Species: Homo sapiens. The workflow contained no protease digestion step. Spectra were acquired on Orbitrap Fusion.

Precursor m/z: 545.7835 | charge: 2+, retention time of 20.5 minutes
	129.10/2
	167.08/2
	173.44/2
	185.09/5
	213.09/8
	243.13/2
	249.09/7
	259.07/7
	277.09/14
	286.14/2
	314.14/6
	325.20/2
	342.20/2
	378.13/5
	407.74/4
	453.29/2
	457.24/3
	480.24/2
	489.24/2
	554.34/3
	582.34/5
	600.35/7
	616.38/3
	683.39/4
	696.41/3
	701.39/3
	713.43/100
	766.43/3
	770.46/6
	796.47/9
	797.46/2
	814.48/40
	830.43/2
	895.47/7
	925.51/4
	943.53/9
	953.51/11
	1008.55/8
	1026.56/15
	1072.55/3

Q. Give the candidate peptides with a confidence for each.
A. M(ox)ETPARKEI (confidence 0.99)

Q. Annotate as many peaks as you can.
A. {"213.09": "b2-CH4SO", "243.13": "y2-H2O", "249.09": "a2", "259.07": "b2-H2O", "277.09": "b2", "314.14": "b3-CH4SO", "325.20": "PAR internal", "378.13": "b3", "407.74": "y7²⁺", "453.29": "PARK internal", "480.24": "b8²⁺", "582.34": "PARKE internal", "616.38": "y5", "696.41": "y6-NH3", "713.43": "y6", "766.43": "b7-CH4SO", "796.47": "y7-H2O", "797.46": "y7-NH3", "814.48": "y7", "925.51": "y8-H2O", "943.53": "y8"}

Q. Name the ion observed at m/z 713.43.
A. The signal at m/z 713.43 corresponds to y6, namely the last 6 residues (PARKEI), charge 1+.